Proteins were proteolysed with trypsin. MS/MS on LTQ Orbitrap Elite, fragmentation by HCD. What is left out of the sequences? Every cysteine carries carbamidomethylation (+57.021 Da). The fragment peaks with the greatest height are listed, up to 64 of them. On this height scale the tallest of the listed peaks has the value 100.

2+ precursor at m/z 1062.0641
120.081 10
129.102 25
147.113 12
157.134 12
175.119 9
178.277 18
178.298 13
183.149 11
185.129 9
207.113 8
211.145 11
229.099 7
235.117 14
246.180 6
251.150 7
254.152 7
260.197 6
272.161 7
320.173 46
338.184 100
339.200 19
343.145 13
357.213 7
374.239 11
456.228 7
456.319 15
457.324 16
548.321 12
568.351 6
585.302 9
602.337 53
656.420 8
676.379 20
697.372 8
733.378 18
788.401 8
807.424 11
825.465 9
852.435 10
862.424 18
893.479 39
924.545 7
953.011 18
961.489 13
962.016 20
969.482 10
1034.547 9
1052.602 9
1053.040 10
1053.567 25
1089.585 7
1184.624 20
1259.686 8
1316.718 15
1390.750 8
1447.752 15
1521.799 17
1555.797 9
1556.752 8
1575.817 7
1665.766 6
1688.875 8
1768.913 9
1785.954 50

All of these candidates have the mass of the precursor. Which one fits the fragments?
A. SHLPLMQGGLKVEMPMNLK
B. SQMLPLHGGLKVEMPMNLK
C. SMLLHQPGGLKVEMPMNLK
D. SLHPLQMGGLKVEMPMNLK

(D)
b and y ions that find a matching peak: 21 for A, 14 for B, 15 for C and 24 for D.

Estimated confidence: very strong
Interpreted peaks:
y1-H2O 129.102
y1 147.113
int(PL-CO) 183.149
int(PL) 211.145
int(MP) 229.099
int(LH) 251.150
y2 260.197
b3-H2O 320.173
b3 338.184
int(PMN) 343.145
y3-NH3 357.213
y3 374.239
int(PMNL) 456.228
b5 548.321
y5-NH3 585.302
y5 602.337
b6 676.379
y6 733.378
y14(2+) 788.401
b7 807.424
y7 862.424
y16(2+) 893.479
y17-H2O(2+) 953.011
y8 961.489
y17(2+) 962.016
b10 1034.547
parent-NH3(2+) 1053.567
y9 1089.585
y11 1259.686
y12 1316.718
b13 1390.750
y13 1447.752
b14 1521.799
y14 1575.817
y15 1688.875
y16-NH3 1768.913
y16 1785.954